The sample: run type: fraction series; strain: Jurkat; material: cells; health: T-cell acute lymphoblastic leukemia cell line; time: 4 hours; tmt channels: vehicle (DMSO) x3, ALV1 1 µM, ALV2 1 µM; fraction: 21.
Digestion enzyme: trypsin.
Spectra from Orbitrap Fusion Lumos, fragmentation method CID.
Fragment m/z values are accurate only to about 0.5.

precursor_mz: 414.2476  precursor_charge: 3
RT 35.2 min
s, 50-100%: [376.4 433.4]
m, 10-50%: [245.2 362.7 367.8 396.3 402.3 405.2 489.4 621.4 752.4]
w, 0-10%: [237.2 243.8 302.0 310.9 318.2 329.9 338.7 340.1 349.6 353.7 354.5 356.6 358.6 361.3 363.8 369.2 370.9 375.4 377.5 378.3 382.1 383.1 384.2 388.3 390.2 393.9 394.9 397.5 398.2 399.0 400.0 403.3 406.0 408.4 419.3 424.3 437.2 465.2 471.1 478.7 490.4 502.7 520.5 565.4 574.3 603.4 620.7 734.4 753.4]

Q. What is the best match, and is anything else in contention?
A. VHPVSTMIK[TMT6plex]
How sure: very high

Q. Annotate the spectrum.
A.
376.4	y1
433.4	b8++ or b4
489.4	y2
752.4	b7
245.2	y2++
367.8	b7-H2O++
621.4	b6
405.2	y5++
310.9	y3++
377.5	y1 isotope
753.4	b7 isotope
361.3	y4++
237.2	b2
734.4	b7-H2O
490.4	y2 isotope

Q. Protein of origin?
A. L-lactate dehydrogenase A chain (LDHA, P00338), residues 270 to 278.

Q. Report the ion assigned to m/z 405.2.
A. m/z 405.2 = y5++; the last 5 residues (STMIK), charge 2+.

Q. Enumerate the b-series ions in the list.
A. b2, b6 and b7.

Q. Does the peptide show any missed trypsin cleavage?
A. Missed cleavages: none.